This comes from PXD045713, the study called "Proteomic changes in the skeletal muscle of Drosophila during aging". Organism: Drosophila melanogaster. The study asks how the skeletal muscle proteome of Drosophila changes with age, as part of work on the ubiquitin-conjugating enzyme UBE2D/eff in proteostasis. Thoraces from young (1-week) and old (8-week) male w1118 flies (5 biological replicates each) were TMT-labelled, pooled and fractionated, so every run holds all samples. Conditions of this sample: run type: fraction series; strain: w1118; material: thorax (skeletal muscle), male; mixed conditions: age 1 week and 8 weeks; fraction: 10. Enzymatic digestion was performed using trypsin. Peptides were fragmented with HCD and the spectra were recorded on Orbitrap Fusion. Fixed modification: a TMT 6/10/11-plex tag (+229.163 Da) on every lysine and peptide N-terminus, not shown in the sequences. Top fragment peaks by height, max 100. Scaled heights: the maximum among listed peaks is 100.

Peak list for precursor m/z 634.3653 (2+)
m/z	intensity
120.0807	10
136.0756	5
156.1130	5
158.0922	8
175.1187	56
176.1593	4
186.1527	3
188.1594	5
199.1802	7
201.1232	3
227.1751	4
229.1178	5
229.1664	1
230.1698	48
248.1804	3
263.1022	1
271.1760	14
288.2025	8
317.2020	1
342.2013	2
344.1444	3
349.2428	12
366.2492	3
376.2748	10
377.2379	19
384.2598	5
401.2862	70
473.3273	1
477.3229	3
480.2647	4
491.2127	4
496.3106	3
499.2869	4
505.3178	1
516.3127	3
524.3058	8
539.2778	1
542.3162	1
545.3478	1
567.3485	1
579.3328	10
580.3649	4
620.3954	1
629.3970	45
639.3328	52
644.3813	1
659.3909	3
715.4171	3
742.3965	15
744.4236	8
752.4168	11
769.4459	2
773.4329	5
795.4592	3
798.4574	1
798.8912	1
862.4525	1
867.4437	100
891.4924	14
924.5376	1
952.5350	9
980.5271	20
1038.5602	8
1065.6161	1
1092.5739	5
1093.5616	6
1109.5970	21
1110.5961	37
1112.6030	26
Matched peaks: y1 +R (175.1187) | y2 +L (288.2025) | y3 +L (401.2862) | y4 +D (516.3127) | y5 +L (629.3970) | y6 +D (744.4236) | y7 +F (891.4924) | b1 +F (377.2379) | b2 +F (524.3058) | b3 +D (639.3328) | b4 +L (752.4168) | b5 +D (867.4437) | b6 +L (980.5271) | y1-NH3 (158.0922) | y2-NH3 (271.1760) | y3-NH3 (384.2598) | y4-NH3 (499.2869) | a1 (349.2428) | a2 (496.3106) | a6 (952.5350) | internal-LL-CO (199.1802) | internal-DL-CO (201.1232) | internal-LL (227.1751) | internal-DL (229.1178) | internal-FD (263.1022) | internal-LDL (342.2013) | internal-DLD (344.1444) | internal-FDLD (491.2127) | imm F (120.0807) | whole tag (230.1698)
Putative peptide: FFDLDLLR (near certain, 99%)
Chemical formula: C58[13C]4H95N12[15N]O15
Monoisotopic mass: 1266.7175 Da
Measured neutral mass: 1266.716 Da